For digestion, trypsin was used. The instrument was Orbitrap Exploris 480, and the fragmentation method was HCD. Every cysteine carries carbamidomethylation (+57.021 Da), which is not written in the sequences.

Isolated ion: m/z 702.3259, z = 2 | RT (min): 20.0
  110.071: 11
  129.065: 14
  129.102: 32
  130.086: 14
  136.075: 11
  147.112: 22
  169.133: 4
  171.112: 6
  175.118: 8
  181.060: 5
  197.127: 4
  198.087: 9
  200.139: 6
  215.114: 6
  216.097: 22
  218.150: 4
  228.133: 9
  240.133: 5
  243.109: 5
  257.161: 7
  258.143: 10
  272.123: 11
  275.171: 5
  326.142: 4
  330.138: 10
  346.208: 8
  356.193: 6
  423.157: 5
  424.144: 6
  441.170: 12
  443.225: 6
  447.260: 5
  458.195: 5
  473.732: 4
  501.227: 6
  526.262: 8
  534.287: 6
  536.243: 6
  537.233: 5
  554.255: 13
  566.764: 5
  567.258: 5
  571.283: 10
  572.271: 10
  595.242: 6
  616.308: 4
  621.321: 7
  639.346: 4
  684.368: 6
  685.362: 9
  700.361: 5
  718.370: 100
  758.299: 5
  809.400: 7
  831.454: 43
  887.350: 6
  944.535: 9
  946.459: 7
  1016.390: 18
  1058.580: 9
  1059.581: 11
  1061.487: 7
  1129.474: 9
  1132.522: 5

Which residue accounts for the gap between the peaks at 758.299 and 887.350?
Observed 129.051, residue mass 129.043, matched to glutamate (E).

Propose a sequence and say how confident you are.
GDVADHYEELQK
P(correct): 99%
Runners-up: -

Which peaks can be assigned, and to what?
[(110.071, "Imm-H"), (129.102, "y1-H2O"), (130.086, "y1-NH3"), (136.075, "Imm-Y"), (147.112, "y1"), (257.161, "y2-H2O"), (258.143, "y2-NH3"), (272.123, "b3"), (275.171, "y2"), (473.732, "y7++"), (566.764, "y9++"), (595.242, "b6"), (758.299, "b7"), (809.400, "y6"), (887.350, "b8"), (946.459, "y7"), (1016.390, "b9"), (1061.487, "y8"), (1129.474, "b10"), (1132.522, "y9")]

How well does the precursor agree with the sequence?
The expected m/z is 702.3255, making the error +0.6 ppm.

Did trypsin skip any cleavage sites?
Zero missed sites.

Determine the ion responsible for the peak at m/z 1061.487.
The peak at m/z 1061.487 is the ion y8, which here means the last 8 residues (DHYEELQK), charge 1+.

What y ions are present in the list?
y1, y2, y6, y7, y8 and y9.